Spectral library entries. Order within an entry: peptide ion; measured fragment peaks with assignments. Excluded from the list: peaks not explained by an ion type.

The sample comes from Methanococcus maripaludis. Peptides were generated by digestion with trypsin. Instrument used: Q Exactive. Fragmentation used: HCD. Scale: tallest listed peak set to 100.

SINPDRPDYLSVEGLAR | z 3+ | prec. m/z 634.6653
136.076 8 Imm-Y
173.129 100 a2
175.120 13 y1
201.124 22 b2
229.131 4 y2-NH3
315.167 4 b3
369.189 5 int PDR
416.263 24 y4
545.306 23 y5
581.269 7 int PDRPD
644.374 11 y6
688.372 16 y12 2+
731.406 29 y7
745.885 5 y13 2+
785.409 3 y14-H2O 2+
785.903 5 y14-NH3 2+
794.412 71 y14 2+
842.423 3 y15-H2O 2+
842.924 13 y15-NH3 2+
844.490 4 y8
851.433 81 y15 2+
895.427 5 b8
1007.554 13 y9
1040.483 3 b9-H2O
1058.493 9 b9
1219.635 10 y11
1240.601 3 b11-H2O
Chance of being right: 0.99

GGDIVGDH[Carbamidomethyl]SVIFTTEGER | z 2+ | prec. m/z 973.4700
175.120 40 y1
230.078 31 b3
315.167 48 a4
343.162 39 b4
361.184 31 y3
490.226 9 y4
591.275 19 y5
657.828 18 y11-H2O 2+
666.832 55 y11 2+
692.323 31 y6
724.347 12 y12 2+
752.857 41 y13 2+
780.365 20 a8
802.392 39 y14 2+
808.361 37 b8
839.391 68 y7
858.933 32 y15 2+
867.397 9 a9
877.380 10 b9-H2O
895.392 30 b9
952.477 75 y8
964.466 69 precursor-H2O 2+
976.452 17 b10-H2O
994.461 27 b10
1051.545 50 y9
1107.544 26 b11
1138.577 100 y10
1254.618 13 b12
1332.658 46 y11
1447.685 18 y12
1504.706 78 y13
1603.775 24 y14
Chance of being right: 0.90

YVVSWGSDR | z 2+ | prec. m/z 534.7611
136.076 82 Imm-Y
158.093 2 y1-NH3
159.092 6 Imm-W
159.113 3 int VS-CO
175.119 25 y1
187.108 5 int VS
235.145 100 a2
263.140 47 b2
302.130 4 y5-NH3 2+
362.208 3 b3
417.173 4 y4-NH3
434.200 18 y4
603.255 2 y5-NH3
620.280 22 y5
689.301 3 y6-H2O
707.312 52 y6
788.371 4 y7-H2O
806.381 72 y7
905.450 6 y8
Chance of being right: 0.99